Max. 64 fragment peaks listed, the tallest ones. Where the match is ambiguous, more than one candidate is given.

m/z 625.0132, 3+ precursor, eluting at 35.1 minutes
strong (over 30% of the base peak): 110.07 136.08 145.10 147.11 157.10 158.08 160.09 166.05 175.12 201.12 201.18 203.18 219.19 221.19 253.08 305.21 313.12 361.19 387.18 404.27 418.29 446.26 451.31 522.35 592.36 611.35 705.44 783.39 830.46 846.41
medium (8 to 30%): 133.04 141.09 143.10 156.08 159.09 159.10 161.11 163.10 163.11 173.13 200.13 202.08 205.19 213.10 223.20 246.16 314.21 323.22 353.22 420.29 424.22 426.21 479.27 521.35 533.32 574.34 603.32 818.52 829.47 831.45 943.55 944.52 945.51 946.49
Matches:
- (+304.21)-SSLLISGGAGDC(+57.02)K(+304.21) - 0.99
Molecular formula: C65[13C]14H137N21[15N]2O26S | Calculated monoisotopic mass: 1872.0236 Da | Precursor mass error: -3.1 ppm | Bonds covered: 7 of 12 | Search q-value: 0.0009 | Protein match: WD repeat-containing protein 47 (C7M84_001159, A0A3R7MLL6) | Location: 154-166 | Species: Penaeus vannamei | Stretches of unproven order: S1-S2, S6-A9, G10-D11
Peaks accounted for: 133.04 -> imm C(cam); 451.31 -> y1; 479.27 -> b2; 574.34 -> b3-H2O; 592.36 -> b3; 611.35 -> y2; 705.44 -> b4; 783.39 -> y4; 818.52 -> b5

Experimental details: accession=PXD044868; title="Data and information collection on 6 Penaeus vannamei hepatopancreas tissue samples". Sample source (organism): Penaeus vannamei. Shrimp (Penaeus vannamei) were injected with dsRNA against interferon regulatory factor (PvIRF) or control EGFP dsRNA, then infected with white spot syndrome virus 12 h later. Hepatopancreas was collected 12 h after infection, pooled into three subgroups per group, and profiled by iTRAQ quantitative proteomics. Experimental condition: material: hepatopancreas; treatment: white spot syndrome virus infection; time: 12 h post infection. Digested with trypsin. Instrument used: Q Exactive HF.